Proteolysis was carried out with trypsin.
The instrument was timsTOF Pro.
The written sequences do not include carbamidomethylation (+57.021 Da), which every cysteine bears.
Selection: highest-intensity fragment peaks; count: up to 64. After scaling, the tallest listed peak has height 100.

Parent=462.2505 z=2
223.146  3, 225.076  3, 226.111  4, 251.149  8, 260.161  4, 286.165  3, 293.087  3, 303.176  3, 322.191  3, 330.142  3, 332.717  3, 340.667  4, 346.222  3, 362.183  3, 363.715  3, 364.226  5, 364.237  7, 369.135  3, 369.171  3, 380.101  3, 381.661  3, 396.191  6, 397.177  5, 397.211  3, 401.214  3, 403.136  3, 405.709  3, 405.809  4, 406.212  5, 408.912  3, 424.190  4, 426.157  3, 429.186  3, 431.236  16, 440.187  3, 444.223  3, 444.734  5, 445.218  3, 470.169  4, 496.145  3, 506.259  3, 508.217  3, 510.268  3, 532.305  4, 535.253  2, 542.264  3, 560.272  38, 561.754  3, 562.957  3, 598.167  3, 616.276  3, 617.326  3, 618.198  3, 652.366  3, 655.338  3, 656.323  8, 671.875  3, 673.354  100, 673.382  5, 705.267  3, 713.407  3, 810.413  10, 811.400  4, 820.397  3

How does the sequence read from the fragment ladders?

The precursor sits at m/z 462.2505 with charge 2+, so the neutral mass is 922.486 Da.

With water plus a proton (19.018) as the starting point, the y ladder from the C-terminus reads:
y2 303.176: +284.158 = possibly Q + R (order not shown)
y3 431.236: +128.060 = Q
y4 560.272: +129.036 = E
y5 673.354: +113.082 = L/I
y6 810.413: +137.059 = H
The last y ion falls 113.08 short of MH+, which corresponds to L/I

The b ions, taken from the N-terminus, build up from a proton (1.007):
b2 251.149: +250.142 = possibly H + L/I (order not shown)
b3 364.237: +113.088 = L/I

These singly charged ions give only part of the sequence: LHLEQ<gap 284.158>. L = Leu or Ile.

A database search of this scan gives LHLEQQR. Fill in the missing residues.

- QR: calculated 284.160, observed 284.158
Total: 922.498 Da calculated, 922.486 Da from the precursor.

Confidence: secure
Fragment assignments:
673.354 → y(5)
560.272 → y(4)
431.236 → y(3)
810.413 → y(6)
656.323 → y(5)-NH3
251.149 → b(2)
364.237 → b(3)
655.338 → y(5)-H2O
405.709 → y(6)^2+
346.222 → b(3)-H2O
542.264 → y(4)-H2O
303.176 → y(2)